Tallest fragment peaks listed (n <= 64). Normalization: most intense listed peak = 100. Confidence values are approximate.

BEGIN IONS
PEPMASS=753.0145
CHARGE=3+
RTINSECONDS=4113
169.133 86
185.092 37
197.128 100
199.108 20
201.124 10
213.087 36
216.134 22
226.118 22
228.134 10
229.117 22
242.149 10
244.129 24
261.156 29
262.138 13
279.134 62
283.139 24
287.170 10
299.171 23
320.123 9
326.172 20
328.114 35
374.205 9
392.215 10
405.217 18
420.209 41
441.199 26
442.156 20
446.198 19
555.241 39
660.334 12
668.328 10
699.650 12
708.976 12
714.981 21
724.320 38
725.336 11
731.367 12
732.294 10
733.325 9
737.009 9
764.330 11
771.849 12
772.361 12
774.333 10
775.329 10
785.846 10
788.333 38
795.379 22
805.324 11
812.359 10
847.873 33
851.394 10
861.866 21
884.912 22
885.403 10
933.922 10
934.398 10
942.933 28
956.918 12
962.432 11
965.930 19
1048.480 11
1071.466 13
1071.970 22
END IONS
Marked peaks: no ion series assigned
ID: none found
Precursor neutral mass: 2256.022 Da

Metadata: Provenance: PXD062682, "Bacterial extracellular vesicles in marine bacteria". The sample: organism: marine metagenome; setting: surface seawater, about 6 m depth, South Pacific Ocean. Protein cleavage by trypsin. Fragmentation: HCD; instrument: Q Exactive HF.